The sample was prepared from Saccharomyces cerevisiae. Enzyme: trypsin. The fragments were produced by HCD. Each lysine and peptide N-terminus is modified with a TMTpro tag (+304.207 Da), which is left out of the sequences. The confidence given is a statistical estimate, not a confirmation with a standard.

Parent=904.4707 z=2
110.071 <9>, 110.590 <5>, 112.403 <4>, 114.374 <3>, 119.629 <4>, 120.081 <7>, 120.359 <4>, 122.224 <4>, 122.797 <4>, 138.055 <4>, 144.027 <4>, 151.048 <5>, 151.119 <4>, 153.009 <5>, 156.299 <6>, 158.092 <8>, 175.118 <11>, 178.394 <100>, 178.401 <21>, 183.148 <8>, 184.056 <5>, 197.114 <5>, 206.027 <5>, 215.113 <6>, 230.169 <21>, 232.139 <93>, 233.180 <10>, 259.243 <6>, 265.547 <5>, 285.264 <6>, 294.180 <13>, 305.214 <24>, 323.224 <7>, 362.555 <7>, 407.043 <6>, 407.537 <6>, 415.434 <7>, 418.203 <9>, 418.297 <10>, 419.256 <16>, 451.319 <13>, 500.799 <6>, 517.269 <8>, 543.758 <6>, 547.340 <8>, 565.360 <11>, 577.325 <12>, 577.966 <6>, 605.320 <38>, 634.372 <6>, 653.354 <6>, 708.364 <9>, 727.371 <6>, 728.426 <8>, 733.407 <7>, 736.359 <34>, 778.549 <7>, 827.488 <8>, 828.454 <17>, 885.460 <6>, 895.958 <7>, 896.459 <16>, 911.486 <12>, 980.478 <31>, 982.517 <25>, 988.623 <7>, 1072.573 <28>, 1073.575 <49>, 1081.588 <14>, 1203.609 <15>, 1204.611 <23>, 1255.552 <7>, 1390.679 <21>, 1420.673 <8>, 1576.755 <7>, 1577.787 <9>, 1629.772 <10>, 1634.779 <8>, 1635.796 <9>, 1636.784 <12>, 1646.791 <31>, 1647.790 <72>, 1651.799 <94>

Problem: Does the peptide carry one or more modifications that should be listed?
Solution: No.

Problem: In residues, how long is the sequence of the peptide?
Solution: Residue count: 14.

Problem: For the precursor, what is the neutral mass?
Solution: Multiplying (m/z − 1.00728) by 2 gives a neutral mass of 1806.927 Da.

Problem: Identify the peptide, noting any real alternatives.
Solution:
- NGEMPFPITVADGR	0.99

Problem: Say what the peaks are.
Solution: Imm-F = 120.081; y_1-NH3 = 158.092; y_1 = 175.118; y_2-NH3 = 215.113; y_2 = 232.139; whole tag = 305.214; y_4 = 418.203; b_1 = 419.256; y_5 = 517.269; a_3 = 577.325; b_3 = 605.320; a_4 = 708.364; b_4 = 736.359; y_8 = 828.454; precursor-NH3++ = 895.958; b_6 = 980.478; y_10 = 1072.573; y_11 = 1203.609

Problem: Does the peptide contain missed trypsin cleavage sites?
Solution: Zero.